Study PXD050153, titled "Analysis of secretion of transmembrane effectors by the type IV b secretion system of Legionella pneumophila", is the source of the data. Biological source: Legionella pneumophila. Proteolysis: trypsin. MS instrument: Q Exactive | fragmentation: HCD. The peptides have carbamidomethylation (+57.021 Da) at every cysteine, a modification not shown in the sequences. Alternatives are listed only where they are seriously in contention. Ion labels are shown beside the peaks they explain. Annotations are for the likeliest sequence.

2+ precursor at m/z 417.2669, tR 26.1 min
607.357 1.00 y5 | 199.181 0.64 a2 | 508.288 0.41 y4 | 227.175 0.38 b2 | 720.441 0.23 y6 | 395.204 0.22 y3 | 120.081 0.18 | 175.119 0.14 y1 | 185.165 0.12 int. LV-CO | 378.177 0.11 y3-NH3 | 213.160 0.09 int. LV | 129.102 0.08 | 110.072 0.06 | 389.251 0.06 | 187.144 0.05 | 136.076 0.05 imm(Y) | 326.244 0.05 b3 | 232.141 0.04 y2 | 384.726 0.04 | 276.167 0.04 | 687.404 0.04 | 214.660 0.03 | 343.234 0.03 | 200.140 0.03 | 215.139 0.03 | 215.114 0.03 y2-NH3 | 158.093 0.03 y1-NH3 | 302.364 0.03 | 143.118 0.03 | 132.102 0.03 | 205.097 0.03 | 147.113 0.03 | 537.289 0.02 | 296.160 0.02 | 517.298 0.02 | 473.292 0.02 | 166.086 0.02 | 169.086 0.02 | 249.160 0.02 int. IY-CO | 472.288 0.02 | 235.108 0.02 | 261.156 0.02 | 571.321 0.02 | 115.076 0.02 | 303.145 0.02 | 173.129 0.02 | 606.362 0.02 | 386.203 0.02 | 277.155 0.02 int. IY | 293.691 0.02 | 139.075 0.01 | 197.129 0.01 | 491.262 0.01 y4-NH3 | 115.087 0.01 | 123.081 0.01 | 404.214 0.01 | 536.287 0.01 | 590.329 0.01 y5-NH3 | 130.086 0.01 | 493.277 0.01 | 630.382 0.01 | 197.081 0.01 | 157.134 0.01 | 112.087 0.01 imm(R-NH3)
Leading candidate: ILVIYGR
Certainty: 99%
Other contenders: n/a
Molecular formula: C40H68N10O9 | Error: +2.6 ppm | Intensity explained: 74% | Bonds covered: 6 of 6 | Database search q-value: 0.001 | Precursor neutral mass: 832.519 Da | Order not fixed by the main ion series: none